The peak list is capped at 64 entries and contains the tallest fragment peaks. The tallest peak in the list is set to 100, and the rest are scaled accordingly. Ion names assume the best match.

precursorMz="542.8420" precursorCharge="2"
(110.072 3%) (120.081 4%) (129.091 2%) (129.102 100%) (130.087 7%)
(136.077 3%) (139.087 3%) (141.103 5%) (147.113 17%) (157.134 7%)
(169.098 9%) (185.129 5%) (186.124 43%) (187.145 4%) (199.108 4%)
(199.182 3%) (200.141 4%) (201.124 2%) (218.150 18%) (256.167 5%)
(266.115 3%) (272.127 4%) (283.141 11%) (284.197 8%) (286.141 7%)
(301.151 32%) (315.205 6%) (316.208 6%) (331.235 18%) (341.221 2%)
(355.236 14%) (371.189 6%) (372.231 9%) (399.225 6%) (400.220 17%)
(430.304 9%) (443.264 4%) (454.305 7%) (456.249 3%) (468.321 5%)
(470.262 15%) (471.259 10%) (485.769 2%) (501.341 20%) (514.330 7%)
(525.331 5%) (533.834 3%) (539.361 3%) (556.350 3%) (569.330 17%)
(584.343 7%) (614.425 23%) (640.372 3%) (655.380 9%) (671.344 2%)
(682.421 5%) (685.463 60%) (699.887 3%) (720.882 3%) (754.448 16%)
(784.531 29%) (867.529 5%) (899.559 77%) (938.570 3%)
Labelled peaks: 129.102 is y1-H2O, 130.087 is y1-NH3, 147.113 is y1, 157.134 is int. AI-CO, 169.098 is b2-NH3, 185.129 is int. AI, 186.124 is b2, 200.141 is y2-H2O, 201.124 is y2-NH3, 218.150 is y2, 256.167 is int. AIA, 283.141 is b3-H2O, 284.197 is int. VAI, 286.141 is int. DVA, 301.151 is b3, 331.235 is y3, 355.236 is int. VAIA, 399.225 is int. DVAI, 400.220 is b4, 430.304 is y4, 443.264 is a5, 471.259 is b5, 501.341 is y5, 514.330 is y10^2, 533.834 is prec-H2O^2, 556.350 is a6, 584.343 is b6, 614.425 is y6, 655.380 is b7, 685.463 is y7, 754.448 is b8, 784.531 is y8, 867.529 is b9, 899.559 is y9, 938.570 is b10
Interpretation: GKDVAIAVIAK
Probability: 0.99
Modifications: none
Chemical formula: C49H89N13O14
Monoisotopic mass: 1083.6652 Da
Intensity explained: 81%
Cleavages seen: 10 of 10
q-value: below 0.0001
Species: Methanococcus maripaludis
Observed mass: 1083.669 Da
Residues the ladder does not order: none

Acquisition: Organisms in this study: Nitratidesulfovibrio vulgaris str. Hildenborough and Methanococcus maripaludis S2. Sample details: treatment: monoculture; material: whole cells; medium: CCMA medium, anaerobic, 37 °C; time: stationary phase. Protease used: trypsin. The peptide ions were fragmented by HCD; the mass spectrometer was Orbitrap Exploris 480.